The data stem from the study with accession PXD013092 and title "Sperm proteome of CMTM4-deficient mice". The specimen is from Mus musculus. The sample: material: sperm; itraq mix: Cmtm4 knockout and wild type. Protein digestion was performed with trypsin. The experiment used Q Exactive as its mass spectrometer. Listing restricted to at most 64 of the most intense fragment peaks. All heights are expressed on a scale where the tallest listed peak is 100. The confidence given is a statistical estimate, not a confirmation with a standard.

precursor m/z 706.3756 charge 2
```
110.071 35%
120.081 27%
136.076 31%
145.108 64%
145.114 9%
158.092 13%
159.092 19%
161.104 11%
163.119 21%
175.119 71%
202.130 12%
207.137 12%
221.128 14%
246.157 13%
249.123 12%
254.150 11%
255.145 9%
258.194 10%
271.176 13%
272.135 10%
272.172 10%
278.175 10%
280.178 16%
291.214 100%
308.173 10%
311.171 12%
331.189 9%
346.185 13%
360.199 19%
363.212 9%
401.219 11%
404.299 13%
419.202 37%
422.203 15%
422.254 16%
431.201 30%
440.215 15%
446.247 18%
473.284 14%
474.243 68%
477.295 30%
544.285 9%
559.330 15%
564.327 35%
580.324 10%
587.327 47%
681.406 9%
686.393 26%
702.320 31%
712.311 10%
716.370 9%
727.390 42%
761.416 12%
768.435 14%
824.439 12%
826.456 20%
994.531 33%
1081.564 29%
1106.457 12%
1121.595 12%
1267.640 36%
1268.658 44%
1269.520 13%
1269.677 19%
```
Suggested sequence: [+144.1021]-WSPESPLQAPR (0.99)
Formula: C61[13C]3H98N17[15N]O18; Calculated mass: 1410.7377 Da; Protein's organism: Mus musculus
Matched peaks:
y(1): 175.12
y(2): 272.17
y(6): 681.41
y(7): 768.44
y(9): 994.53
y(10): 1081.56
b(1): 331.19
y(1)-NH3: 158.09
y(2)-NH3: 255.15
Imm-W: 159.09
cleaved tag: 145.11